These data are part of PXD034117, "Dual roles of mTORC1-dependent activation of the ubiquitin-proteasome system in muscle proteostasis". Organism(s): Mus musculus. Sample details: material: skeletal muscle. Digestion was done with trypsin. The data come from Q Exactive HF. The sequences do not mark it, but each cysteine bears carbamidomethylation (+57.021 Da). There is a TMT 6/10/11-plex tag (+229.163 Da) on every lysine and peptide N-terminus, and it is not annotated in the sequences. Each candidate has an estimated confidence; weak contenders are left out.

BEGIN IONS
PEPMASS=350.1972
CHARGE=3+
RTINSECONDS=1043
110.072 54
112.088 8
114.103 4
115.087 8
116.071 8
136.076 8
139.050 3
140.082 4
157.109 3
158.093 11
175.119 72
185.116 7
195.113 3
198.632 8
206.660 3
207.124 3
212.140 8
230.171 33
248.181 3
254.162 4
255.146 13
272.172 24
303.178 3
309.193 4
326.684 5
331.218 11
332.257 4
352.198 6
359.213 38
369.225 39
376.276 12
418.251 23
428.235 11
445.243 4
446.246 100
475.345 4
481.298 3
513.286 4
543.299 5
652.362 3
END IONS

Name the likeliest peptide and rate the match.
ESPHPPR (99%)

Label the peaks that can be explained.
175.119 = y1, 272.172 = y2, 369.225 = y3, 185.116 = y3++, 359.213 = b1, 446.246 = b2, 543.299 = b3, 157.109 = y1-H2O, 158.093 = y1-NH3, 254.162 = y2-H2O, 255.146 = y2-NH3, 352.198 = y3-NH3, 428.235 = b2-H2O, 331.218 = a1, 418.251 = a2, 195.113 = int PP, 110.072 = H immonium, 112.088 = R-NH3 immonium, 230.171 = intact tag

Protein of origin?
Testis-expressed protein 2 (Tex2, Q6ZPJ0), residues 202 to 208.

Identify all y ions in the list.
y1, y2 and y3.